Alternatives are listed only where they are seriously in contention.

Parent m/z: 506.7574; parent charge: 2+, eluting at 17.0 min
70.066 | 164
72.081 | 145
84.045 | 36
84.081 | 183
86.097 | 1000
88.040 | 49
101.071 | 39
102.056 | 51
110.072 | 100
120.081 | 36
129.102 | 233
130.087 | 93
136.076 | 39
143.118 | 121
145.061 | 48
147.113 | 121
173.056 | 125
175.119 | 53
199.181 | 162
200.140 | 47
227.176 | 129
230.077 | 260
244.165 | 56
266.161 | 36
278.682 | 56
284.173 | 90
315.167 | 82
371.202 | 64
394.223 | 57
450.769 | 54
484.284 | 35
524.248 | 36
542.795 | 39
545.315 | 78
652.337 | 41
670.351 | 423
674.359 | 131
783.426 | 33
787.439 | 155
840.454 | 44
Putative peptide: DGGIGELSHK
Estimated confidence: near certain
Next best: none
Modified residues: none
Precursor error: +1.7 ppm
Bond coverage: 7 of 9
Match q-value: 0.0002
From protein: Branched-chain-amino-acid aminotransferase (ilvE, B0M927)
Organism: Anaerostipes caccae
Explained peaks:
84.05  imm(E-H2O)
84.08  imm(K-NH3)
86.10  imm(L/I)
88.04  a1
102.06  imm(E)
110.07  imm(H)
129.10  y1-H2O
130.09  y1-NH3
145.06  a2
147.11  y1
173.06  b2
230.08  b3
266.16  y2-H2O
284.17  y2
371.20  y3
484.28  y4
652.34  y6-H2O
670.35  y6
783.43  y7
840.45  y8

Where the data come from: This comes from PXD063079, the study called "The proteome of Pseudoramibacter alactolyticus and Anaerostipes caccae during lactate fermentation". Species listed for the study: Anaerostipes caccae and Pseudoramibacter alactolyticus. Proteomics of the chain-elongating bacteria Pseudoramibacter alactolyticus and Anaerostipes caccae grown on lactate with added acetate. For P. alactolyticus, the effect of leaving out acetate on the soluble proteome was also tested by comparing cultures grown on lactate with and without acetate. Recorded for this sample: material: cells; time: mid-exponential phase. Proteolysis: trypsin. Setup: Q Exactive, HCD.